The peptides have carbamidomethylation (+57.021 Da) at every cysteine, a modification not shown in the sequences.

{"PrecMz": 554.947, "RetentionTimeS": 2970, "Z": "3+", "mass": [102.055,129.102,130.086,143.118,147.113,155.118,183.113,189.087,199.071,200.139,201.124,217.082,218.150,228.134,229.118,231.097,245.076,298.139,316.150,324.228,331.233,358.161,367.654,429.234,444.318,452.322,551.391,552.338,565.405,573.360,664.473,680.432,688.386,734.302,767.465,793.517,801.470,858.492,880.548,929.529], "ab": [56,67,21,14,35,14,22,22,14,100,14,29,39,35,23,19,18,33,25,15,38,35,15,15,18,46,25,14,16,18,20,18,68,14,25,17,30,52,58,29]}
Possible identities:
1. NLTEEM[+15.9949]AGLDEIIAK (confidence 0.99)
Formula: C70H119N17O27S
Calculated monoisotopic mass: 1661.8182 Da
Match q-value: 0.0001
Precursor neutral mass: 1661.819 Da
Annotated peaks: imm. E at 102.055, y1-H2O at 129.102, y1-NH3 at 130.086, y1 at 147.113, a2 at 200.139, y2-NH3 at 201.124, int. DE-CO at 217.082, y2 at 218.150, b2 at 228.134, int. LD at 229.118, int. TE at 231.097, int. DE at 245.076, y3 at 331.233, int. LDE at 358.161, y4 at 444.318, y5 at 573.360, y6 at 688.386, b6 at 734.302, y7 at 801.470, y8 at 858.492, y9 at 929.529

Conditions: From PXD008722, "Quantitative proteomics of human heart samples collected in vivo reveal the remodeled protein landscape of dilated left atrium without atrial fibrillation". The sample material stems from Homo sapiens. The protein sample was treated with trypsin for digestion. Instrument and fragmentation method: Q Exactive, HCD.